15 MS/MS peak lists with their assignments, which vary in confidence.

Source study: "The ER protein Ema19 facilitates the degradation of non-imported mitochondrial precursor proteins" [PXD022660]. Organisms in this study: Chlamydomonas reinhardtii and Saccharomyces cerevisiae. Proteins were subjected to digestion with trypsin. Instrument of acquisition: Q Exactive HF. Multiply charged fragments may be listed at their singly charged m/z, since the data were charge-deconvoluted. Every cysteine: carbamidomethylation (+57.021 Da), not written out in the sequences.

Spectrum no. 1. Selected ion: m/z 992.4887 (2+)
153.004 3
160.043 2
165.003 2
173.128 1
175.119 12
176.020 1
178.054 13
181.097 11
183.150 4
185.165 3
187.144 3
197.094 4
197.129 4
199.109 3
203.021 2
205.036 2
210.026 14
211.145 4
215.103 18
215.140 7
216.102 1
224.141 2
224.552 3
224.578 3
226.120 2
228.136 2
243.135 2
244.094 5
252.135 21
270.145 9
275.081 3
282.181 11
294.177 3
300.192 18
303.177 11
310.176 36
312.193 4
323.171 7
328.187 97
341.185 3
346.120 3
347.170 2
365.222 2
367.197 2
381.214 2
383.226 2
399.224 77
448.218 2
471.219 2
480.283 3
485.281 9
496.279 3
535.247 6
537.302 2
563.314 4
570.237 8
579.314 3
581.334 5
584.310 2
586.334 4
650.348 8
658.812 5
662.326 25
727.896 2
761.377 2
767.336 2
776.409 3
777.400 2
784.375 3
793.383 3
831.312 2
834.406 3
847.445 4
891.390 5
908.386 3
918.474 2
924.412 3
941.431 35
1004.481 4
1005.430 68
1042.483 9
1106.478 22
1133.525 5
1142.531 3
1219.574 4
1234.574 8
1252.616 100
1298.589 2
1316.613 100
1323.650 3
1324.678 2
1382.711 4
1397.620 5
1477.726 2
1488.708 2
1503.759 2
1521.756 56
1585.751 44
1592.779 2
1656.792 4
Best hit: (ac)-ATIAPTAPITPPM(ox)ESTGDR
Posterior probability: 99%
Precursor error: +0.5 ppm
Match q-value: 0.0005
From protein: Multifunctional protein URA2 (URA2, P07259)
Location: 2-20
Explained peaks: 175.119: y1 | 347.170: y3 | 448.218: y4 | 535.247: y5 | 908.386: y8 | 1005.430: y9 | 1106.478: y10 | 1219.574: y11 | 1316.613: y12 | 658.812: y12(2+) | 1488.708: y14 | 1585.751: y15 | 793.383: y15(2+) | 1656.792: y16 | 215.103: b2 | 328.187: b3 | 399.224: b4 | 496.279: b5 | 941.431: y9-CH4SO | 1042.483: y10-CH4SO | 1252.616: y12-CH4SO | 1298.589: y12-H2O | 1323.650: y13-CH4SO | 1521.756: y15-CH4SO | 761.377: y15-CH4SO(2+) | 784.375: y15-H2O(2+) | 197.094: b2-H2O | 310.176: b3-H2O | 381.214: b4-H2O | 579.314: b6-H2O | 650.348: b7-H2O | 300.192: a3 | 181.097: internal PT-H2O | 183.150: internal PI-CO | 187.144: internal TI-CO | 197.129: internal TI-H2O | 199.109: internal PT | 211.145: internal PI | 215.140: internal TI | 252.135: internal APT-H2O | 270.145: internal APT | 282.181: internal IAP | 312.193: internal PIT | 341.185: internal APTA | 367.197: internal PTAP | 383.226: internal TIAP | 480.283: internal PTAPI | 581.334: internal PTAPIT

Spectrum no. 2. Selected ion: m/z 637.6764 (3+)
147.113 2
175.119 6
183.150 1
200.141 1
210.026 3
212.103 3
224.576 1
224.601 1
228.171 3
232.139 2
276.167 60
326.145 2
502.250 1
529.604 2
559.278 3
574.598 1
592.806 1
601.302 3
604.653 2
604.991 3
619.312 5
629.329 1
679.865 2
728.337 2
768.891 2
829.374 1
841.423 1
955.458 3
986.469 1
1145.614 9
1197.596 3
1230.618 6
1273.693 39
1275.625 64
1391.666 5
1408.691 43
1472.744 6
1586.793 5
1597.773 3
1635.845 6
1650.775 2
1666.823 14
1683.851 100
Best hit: VKPNNKNISSNRPADTR
Posterior probability: 99%
Precursor error: -0.4 ppm
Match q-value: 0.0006
From protein: Cap-associated protein CAF20 (CAF20, P12962)
Location: 119-135
Explained peaks: 175.119: y1 | 276.167: y2 | 559.278: y5 | 502.250: y9(2+) | 1230.618: y11 | 679.865: y12(2+) | 1472.744: y13 | 1586.793: y14 | 529.604: y14(3+) | 1683.851: y15 | 604.653: y16(3+) | 228.171: b2 | 1635.845: b15 | 986.469: y9-NH3 | 1666.823: y15-NH3 | 212.103: internal PN | 326.145: internal PNN | 604.991: y16(3+) 13C

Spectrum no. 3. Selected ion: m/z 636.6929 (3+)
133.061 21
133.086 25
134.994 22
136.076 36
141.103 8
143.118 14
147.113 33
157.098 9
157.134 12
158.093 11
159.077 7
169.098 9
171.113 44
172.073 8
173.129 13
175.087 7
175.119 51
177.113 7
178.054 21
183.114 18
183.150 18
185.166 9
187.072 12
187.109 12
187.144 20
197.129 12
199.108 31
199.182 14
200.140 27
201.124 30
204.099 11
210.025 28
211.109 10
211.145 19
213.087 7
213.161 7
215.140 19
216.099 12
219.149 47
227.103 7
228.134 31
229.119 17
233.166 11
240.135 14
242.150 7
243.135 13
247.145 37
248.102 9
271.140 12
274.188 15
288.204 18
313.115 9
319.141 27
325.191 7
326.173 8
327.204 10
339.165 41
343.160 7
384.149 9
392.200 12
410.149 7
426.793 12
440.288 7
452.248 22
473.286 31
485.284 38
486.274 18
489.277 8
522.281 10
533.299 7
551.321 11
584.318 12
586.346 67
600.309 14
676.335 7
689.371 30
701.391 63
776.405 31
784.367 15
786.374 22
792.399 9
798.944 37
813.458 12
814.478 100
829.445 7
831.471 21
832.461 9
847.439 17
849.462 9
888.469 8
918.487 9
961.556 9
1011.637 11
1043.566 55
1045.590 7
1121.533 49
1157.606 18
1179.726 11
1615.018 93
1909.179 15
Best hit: LPTPTKLNPDTDLELIK
Posterior probability: 90%
Precursor error: -2.4 ppm
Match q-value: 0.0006
From protein: Serine/threonine-protein phosphatase 2A 56 kDa regulatory subunit delta isoform (RTS1, P38903)
Location: 240-256
Explained peaks: 147.113: y1 | 187.144: y3(2+) | 831.471: y7 | 1043.566: y9 | 522.281: y9(2+) | 1157.606: y10 | 798.944: y14(2+) | 849.462: y15(2+) | 211.145: b2 | 813.458: y7-H2O | 183.150: a2

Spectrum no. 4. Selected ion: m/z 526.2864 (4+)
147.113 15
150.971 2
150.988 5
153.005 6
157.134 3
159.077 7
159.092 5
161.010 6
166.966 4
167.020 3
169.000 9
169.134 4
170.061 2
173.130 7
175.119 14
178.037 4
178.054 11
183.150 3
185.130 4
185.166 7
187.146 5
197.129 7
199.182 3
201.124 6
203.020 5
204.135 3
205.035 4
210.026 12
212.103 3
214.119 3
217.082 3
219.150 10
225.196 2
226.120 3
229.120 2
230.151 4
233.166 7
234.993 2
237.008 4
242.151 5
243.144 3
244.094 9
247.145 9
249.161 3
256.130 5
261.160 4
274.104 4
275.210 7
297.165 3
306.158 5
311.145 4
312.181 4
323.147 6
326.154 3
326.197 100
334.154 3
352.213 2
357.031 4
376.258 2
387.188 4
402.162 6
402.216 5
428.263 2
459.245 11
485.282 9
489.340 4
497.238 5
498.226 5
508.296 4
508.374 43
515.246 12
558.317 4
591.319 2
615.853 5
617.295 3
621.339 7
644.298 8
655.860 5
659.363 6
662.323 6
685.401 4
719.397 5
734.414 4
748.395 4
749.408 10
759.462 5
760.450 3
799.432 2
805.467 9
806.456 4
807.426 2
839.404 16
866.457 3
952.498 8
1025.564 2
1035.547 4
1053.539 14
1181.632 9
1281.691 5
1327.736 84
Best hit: SADQLFIPNNIREDLTKK
Posterior probability: 99%
Precursor error: -0.1 ppm
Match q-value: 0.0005
From protein: PAN2-PAN3 deadenylation complex subunit PAN3 (PAN3, P36102)
Location: 252-269
Explained peaks: 147.113: y1 | 275.210: y2 | 376.258: y3 | 489.340: y4 | 615.853: y10(2+) | 1327.736: y11 | 159.077: b2 | 274.104: b3 | 402.162: b4 | 515.246: b5 | 662.323: b6 | 655.860: y11-NH3(2+) | 497.238: b5-H2O | 498.226: b5-NH3 | 644.298: b6-H2O

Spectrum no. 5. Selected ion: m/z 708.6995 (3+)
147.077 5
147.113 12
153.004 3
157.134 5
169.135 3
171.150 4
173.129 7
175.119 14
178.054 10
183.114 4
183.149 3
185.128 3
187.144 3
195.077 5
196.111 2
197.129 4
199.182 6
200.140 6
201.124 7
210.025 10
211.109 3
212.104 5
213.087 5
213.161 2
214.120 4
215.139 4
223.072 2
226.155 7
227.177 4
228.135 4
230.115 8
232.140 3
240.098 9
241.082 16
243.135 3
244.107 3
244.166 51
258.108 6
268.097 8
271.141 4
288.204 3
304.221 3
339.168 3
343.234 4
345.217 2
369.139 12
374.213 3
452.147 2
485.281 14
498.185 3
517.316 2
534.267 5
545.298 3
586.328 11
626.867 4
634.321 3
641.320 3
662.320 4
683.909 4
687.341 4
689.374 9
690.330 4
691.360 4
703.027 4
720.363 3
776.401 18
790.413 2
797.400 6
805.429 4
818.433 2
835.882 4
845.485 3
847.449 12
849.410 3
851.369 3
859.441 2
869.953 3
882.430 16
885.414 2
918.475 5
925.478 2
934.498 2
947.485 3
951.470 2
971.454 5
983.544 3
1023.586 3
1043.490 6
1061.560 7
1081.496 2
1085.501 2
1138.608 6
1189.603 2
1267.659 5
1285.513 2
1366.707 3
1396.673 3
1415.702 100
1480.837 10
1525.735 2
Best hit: QEQEEDLLRPVLESDVPK
Posterior probability: 99%
Precursor error: +1.0 ppm
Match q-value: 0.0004
From protein: Ubiquitin carboxyl-terminal hydrolase 15 (UBP15, P50101)
Location: 536-553
Explained peaks: 147.113: y1 | 244.166: y2 | 343.234: y3 | 545.298: y5 | 983.544: y9 | 626.867: y11(2+) | 1480.837: y13 | 258.108: b2 | 226.155: y2-H2O | 925.478: y16-NH3(2+) | 240.098: b2-H2O | 241.082: b2-NH3 | 369.139: b3-NH3 | 498.185: b4-NH3 | 882.430: b15-H2O(2+) | 230.115: a2 | 703.027: prec-NH3(3+)

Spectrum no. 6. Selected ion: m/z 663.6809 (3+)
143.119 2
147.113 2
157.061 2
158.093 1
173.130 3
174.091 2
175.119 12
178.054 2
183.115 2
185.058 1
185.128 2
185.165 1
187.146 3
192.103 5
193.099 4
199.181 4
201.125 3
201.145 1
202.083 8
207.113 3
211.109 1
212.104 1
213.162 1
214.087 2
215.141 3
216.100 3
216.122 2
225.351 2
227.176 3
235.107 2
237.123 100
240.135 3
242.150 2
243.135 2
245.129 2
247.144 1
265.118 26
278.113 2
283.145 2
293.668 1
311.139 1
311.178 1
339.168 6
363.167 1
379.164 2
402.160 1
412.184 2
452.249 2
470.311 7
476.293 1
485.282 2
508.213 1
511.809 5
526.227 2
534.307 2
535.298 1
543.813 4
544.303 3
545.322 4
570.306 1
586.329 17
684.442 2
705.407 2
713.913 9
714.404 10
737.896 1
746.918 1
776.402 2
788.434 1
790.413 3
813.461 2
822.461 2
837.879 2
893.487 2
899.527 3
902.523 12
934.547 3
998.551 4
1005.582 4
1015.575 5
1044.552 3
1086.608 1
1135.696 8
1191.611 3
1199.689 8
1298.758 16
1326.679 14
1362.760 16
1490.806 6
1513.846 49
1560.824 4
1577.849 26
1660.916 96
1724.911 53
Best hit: TYFSQYIAPLRDVIM(ox)R
Posterior probability: 99%
Precursor error: +1.0 ppm
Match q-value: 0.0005
From protein: Eukaryotic translation initiation factor 3 subunit A (RPG1, P38249)
Location: 415-430
Explained peaks: 175.119: y1 | 534.307: y4 | 1015.575: y8 | 1086.608: y9 | 543.813: y9(2+) | 1199.689: y10 | 1362.760: y11 | 1490.806: y12 | 1577.849: y13 | 1724.911: y14 | 265.118: b2 | 412.184: b3 | 158.093: y1-NH3 | 470.311: y4-CH4SO | 998.551: y8-NH3 | 511.809: y9-CH4SO(2+) | 535.298: y9-NH3(2+) | 1135.696: y10-CH4SO | 1298.758: y11-CH4SO | 1513.846: y13-CH4SO | 1560.824: y13-NH3 | 1660.916: y14-CH4SO | 237.123: a2 | 185.128: internal IA | 185.165: internal VI-CO | 207.113: internal FS-CO | 213.162: internal VI | 216.100: internal SQ | 235.107: internal FS | 283.145: internal YF-CO | 311.139: internal YF | 363.167: internal FSQ | 379.164: internal SQY | 526.227: internal YFSQ

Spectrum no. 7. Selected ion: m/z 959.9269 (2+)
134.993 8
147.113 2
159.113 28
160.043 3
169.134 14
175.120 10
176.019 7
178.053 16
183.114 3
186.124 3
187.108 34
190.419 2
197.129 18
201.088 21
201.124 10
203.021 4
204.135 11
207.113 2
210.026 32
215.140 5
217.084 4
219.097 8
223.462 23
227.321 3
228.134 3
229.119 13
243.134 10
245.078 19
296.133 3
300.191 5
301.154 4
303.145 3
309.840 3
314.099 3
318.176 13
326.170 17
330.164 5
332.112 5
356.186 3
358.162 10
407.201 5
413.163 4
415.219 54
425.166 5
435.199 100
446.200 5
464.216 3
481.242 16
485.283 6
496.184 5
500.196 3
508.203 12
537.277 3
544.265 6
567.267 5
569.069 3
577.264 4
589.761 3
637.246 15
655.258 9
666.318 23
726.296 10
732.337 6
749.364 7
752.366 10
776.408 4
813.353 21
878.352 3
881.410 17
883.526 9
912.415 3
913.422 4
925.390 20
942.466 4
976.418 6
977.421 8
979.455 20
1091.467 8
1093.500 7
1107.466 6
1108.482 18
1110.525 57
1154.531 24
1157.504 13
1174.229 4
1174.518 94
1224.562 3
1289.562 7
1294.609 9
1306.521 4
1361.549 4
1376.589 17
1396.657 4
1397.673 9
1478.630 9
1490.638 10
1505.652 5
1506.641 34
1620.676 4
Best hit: SVIDESNPTYM(ox)GQYNGK
Posterior probability: 99%
Precursor error: -1.2 ppm
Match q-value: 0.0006
From protein: Transaminated amino acid decarboxylase (ARO10, Q06408)
Location: 293-309
Explained peaks: 147.113: y1 | 204.135: y2 | 318.176: y3 | 481.242: y4 | 666.318: y6 | 813.353: y7 | 976.418: y8 | 1174.518: y10 | 187.108: b2 | 300.191: b3 | 415.219: b4 | 544.265: b5 | 186.124: y2-H2O | 301.154: y3-NH3 | 464.216: y4-NH3 | 912.415: y8-CH4SO | 1110.525: y10-CH4SO | 1157.504: y10-NH3 | 1224.562: y11-CH4SO | 159.113: a2 | 358.162: internal IDE | 496.184: internal YM(ox)GQ | 977.421: y8 13C

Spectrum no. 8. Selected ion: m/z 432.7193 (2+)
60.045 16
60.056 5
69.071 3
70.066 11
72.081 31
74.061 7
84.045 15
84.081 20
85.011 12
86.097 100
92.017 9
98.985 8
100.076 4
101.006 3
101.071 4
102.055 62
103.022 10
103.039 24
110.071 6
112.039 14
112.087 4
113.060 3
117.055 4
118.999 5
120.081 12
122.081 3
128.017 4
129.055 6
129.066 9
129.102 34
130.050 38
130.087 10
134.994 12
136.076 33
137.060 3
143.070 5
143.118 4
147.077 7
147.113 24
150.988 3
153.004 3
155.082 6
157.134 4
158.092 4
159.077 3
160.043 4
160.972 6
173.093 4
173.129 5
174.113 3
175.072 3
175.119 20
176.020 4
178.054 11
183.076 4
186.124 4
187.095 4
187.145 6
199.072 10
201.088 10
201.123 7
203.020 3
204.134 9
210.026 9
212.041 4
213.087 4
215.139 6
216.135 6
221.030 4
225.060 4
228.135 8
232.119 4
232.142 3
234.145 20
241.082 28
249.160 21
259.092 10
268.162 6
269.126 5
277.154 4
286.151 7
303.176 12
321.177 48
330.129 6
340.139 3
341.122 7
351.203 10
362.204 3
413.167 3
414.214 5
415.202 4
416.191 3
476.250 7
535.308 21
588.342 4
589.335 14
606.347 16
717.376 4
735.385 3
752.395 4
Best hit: (ac)-SEATLSSK
Posterior probability: 99%
Precursor error: +0.5 ppm
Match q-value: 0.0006
From protein: Ornithine aminotransferase (CAR2, P07991)
Location: 2-9
Explained peaks: 147.113: y1 | 234.145: y2 | 321.177: y3 | 535.308: y5 | 606.347: y6 | 735.385: y7 | 130.050: b1 | 259.092: b2 | 330.129: b3 | 129.102: y1-H2O | 130.087: y1-NH3 | 216.135: y2-H2O | 717.376: y7-H2O | 241.082: b2-H2O | 413.167: b4-H2O | 102.055: a1 | 60.045: Imm-S | 74.061: Imm-T | 84.045: Imm-E-H2O | 84.081: Imm-K-NH3 | 86.097: Imm-L/I

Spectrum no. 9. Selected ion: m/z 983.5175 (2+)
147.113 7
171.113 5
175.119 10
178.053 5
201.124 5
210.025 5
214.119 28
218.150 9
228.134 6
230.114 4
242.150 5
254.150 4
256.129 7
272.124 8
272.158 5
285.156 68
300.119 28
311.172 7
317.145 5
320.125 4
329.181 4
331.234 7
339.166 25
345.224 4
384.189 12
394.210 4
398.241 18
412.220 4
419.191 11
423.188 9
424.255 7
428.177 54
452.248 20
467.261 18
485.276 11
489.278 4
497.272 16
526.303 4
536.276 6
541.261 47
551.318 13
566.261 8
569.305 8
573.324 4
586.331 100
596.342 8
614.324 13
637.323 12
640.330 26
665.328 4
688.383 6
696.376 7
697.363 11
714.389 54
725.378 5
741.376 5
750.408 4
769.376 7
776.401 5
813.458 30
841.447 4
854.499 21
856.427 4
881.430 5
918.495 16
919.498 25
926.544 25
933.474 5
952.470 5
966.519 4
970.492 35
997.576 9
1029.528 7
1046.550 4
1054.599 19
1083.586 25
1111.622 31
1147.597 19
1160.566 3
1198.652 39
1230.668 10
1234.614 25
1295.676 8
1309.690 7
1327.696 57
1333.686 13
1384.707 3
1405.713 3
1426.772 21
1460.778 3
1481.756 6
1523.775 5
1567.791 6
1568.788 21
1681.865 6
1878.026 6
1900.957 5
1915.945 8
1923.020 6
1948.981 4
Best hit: AAAALSAAKAM(ox)QHQSAAVPR
Posterior probability: 50%
Competing matches: something unlisted - 50%
Explained peaks: 175.119: y1 | 1481.756: y14 | 741.376: y14(2+) | 1568.788: y15 | 1681.865: y16 | 841.447: y16(2+) | 214.119: b3 | 285.156: b4 | 398.241: b5 | 485.276: b6 | 1147.597: y11-CH4SO | 697.363: y13-NH3(2+) | 776.401: y15-NH3(2+) | 467.261: b6-H2O

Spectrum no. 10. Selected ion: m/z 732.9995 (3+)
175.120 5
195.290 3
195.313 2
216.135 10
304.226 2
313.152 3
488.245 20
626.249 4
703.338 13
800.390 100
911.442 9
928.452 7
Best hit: SKTSNEHNENQQPSQPSER
Posterior probability: 90%
Precursor error: -1.1 ppm
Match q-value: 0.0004
From protein: Vacuolar protein sorting-associated protein 17 (VPS17, P32913)
Location: 75-93
Explained peaks: 175.120: y1 | 488.245: y4 | 703.338: y6 | 800.390: y7 | 928.452: y8 | 216.135: b2 | 313.152: internal QPS

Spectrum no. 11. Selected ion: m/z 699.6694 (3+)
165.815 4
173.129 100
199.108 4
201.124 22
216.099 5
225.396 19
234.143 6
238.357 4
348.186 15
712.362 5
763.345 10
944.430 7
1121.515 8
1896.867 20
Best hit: TVEESQSSKTEKDSNVNSK
Posterior probability: 90%
Precursor error: -0.3 ppm
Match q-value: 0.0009
From protein: Nonsense-mediated mRNA decay protein 2 (NMD2, P38798)
Location: 356-374
Explained peaks: 234.143: y2 | 348.186: y3 | 763.345: y7 | 712.362: y13(2+) | 1896.867: y17 | 201.124: b2 | 173.129: a2 | 216.099: internal SQ

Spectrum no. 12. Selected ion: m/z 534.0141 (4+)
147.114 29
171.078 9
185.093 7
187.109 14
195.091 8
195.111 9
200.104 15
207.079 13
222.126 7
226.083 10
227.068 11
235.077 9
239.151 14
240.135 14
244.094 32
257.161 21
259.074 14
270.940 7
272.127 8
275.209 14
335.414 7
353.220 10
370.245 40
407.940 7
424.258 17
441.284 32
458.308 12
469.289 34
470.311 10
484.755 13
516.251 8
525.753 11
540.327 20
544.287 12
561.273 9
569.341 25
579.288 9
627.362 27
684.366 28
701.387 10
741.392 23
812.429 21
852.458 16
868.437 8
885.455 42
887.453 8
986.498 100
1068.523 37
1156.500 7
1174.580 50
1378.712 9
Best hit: KQLAQDQM(ox)STTGSNSAGHKK
Posterior probability: 99%
Precursor error: -0.3 ppm
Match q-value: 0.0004
From protein: Clustered mitochondria protein 1 (CLU1, Q03690)
Location: 1210-1229
Explained peaks: 147.114: y1 | 275.209: y2 | 469.289: y4 | 540.327: y5 | 627.362: y6 | 741.392: y7 | 885.455: y9 | 986.498: y10 | 544.287: y11(2+) | 1174.580: y12 | 257.161: b2 | 370.245: b3 | 441.284: b4 | 569.341: b5 | 684.366: b6 | 812.429: b7 | 868.437: y9-NH3 | 484.755: y10-H2O(2+) | 579.288: y12-NH3(2+) | 239.151: b2-H2O | 240.135: b2-NH3 | 353.220: b3-NH3 | 424.258: b4-NH3 | 200.104: internal AQ | 207.079: internal M(ox)S-CO | 235.077: internal M(ox)S | 244.094: internal QD

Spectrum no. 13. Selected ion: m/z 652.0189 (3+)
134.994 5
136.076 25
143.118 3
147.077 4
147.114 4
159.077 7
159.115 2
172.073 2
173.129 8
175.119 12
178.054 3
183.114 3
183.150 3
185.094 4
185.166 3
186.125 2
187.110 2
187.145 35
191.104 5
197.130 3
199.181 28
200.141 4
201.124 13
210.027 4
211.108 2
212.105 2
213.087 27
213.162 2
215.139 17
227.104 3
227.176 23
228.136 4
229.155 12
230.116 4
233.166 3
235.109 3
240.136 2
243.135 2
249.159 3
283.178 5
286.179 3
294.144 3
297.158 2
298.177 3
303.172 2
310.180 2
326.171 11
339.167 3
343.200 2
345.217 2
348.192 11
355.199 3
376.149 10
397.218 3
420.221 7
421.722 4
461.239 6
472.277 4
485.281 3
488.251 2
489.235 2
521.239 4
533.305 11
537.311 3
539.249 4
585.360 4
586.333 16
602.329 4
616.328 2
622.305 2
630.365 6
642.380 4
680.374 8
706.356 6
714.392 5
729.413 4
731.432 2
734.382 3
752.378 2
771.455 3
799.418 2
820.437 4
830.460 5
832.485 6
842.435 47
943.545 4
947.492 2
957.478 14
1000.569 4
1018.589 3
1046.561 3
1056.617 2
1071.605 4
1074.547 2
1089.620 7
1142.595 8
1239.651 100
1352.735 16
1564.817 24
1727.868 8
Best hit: ILYPDIPGKNYFLTSGR
Posterior probability: 99%
Precursor error: -0.6 ppm
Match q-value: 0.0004
From protein: DUB-associated factor 1 (DUF1, Q99247)
Location: 29-45
Explained peaks: 175.119: y1 | 420.221: y4 | 533.305: y5 | 680.374: y6 | 957.478: y8 | 1142.595: y10 | 1239.651: y11 | 1352.735: y12 | 734.382: y13(2+) | 1564.817: y14 | 1727.868: y15 | 227.176: b2 | 199.181: a2 | 283.178: internal PGK | 326.171: internal PDI | 376.149: internal YPD | 397.218: internal PGKN | 489.235: internal LYPD | 136.076: Imm-Y

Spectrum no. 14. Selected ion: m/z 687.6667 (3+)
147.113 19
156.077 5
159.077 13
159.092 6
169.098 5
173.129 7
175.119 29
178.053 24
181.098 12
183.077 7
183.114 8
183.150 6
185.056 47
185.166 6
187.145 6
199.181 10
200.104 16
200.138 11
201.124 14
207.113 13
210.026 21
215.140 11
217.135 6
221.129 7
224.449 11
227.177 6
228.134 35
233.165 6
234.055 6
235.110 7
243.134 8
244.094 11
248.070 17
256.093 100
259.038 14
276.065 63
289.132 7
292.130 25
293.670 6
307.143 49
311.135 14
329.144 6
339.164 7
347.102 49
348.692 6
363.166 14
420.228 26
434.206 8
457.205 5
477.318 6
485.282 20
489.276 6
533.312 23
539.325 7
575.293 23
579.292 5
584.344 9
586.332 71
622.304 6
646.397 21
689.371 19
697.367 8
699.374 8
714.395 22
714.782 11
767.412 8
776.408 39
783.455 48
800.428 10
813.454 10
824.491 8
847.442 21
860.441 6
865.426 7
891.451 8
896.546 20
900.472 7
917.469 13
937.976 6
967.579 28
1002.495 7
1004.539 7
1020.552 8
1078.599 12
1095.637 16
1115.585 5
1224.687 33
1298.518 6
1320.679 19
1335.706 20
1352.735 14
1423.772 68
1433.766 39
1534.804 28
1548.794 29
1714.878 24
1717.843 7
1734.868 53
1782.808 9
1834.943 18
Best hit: DCAYQAQEQAIHLLLCK
Posterior probability: 99%
Precursor error: -1.8 ppm
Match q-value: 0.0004
From protein: Protein SSD1 (SSD1, P24276)
Location: 1038-1054
Explained peaks: 147.113: y1 | 307.143: y2 | 420.228: y3 | 533.312: y4 | 646.397: y5 | 783.455: y6 | 896.546: y7 | 967.579: y8 | 1095.637: y9 | 1224.687: y10 | 1352.735: y11 | 1423.772: y12 | 276.065: b2 | 347.102: b3 | 289.132: y2-H2O | 1078.599: y9-NH3 | 1335.706: y11-NH3 | 1534.804: y13-NH3 | 767.412: y13-H2O(2+) | 248.070: a2 | 311.135: internal AQE-H2O | 329.144: internal AQE | 363.166: internal AYQ | 434.206: internal AYQA | 457.205: internal QAQE | 477.318: internal IHLL

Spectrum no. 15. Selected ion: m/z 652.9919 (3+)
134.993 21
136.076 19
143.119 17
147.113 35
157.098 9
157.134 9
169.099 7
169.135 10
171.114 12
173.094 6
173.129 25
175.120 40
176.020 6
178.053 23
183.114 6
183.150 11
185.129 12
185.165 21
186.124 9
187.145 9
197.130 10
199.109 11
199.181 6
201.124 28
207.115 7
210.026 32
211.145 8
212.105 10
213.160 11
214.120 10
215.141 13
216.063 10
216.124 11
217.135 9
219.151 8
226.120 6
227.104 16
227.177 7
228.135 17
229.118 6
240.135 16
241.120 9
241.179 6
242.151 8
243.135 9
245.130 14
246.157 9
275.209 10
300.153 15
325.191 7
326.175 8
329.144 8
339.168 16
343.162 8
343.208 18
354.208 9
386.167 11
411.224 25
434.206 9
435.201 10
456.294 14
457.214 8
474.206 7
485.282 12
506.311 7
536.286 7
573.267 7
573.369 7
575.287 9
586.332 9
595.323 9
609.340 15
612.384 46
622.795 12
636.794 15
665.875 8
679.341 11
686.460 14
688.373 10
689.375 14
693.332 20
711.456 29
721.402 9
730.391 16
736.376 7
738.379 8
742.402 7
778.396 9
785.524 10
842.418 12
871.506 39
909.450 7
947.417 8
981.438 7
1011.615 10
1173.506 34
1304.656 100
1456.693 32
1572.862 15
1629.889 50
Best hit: GGWRGGGSGAGSGEVVTAAPAR
Posterior probability: 90%
Precursor error: -1.2 ppm
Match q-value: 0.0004
From protein: Guanylate cyclase domain-containing protein (CHLRE_10g463750v5, A0A2K3DC27)
Location: 328-349
Explained peaks: 175.120: y1 | 246.157: y2 | 343.208: y3 | 485.282: y5 | 586.332: y6 | 229.118: b4(2+) | 1173.506: b14 | 636.794: b15(2+)